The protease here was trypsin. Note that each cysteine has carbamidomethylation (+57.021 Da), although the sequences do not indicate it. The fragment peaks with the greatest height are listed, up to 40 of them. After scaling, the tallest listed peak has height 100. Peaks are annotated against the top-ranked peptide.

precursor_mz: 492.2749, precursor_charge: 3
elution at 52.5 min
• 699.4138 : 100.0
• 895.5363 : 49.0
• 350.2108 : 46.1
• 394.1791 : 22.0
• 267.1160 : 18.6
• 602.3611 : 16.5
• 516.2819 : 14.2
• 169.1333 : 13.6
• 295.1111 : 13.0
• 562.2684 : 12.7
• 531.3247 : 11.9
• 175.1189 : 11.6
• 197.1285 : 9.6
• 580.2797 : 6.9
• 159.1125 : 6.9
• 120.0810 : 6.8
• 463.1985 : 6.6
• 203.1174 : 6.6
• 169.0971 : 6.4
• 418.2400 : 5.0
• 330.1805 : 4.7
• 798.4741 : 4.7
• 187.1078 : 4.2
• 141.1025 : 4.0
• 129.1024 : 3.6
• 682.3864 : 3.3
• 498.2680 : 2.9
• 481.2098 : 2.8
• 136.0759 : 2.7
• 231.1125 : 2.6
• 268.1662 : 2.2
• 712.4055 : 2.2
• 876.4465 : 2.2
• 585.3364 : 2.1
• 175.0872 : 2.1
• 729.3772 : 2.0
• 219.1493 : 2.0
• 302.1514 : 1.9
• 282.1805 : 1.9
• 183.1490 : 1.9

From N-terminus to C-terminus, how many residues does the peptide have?
13 residues in total.

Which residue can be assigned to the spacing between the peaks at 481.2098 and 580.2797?
Observed 99.0699, residue mass 99.0684, matched to valine (V).

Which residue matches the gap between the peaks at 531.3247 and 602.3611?
The distance between the peaks is 71.0364, which fits the residue mass of alanine (A), 71.0371.

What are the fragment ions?
y1 +R 175.1189
y3 +KD 418.2400
y4 +L 531.3247
y5 +A 602.3611
y6 +P 699.4138
y6²⁺ 350.2108
y8 +PV 895.5363
b2 +M(+15.99)F 295.1111
b3 +V 394.1791
b4 +S 481.2098
b5 +V 580.2797
y5-NH3 585.3364
y6-NH3 682.3864
b2-CH4SO 231.1125
b3-CH4SO 330.1805
b4-H2O 463.1985
b5-CH4SO 516.2819
b5-H2O 562.2684
b7-CH4SO 712.4055
a2 267.1160
PA-CO internal 141.1025
VS-CO internal 159.1125
PA internal 169.0971
VP-CO internal 169.1333
VS internal 187.1078
VP internal 197.1285
VPA internal 268.1662
PAL internal 282.1805
imm(F) 120.0810

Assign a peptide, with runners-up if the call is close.
#1 M(+15.99)FVSVPVPALKDR 0.99

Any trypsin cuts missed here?
1 altogether: after K11.

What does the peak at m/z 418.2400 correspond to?
At m/z 418.2400 the ion is y3, which denotes the last 3 residues (KDR), charge 1+.

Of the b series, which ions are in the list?
b2, b3, b4 and b5.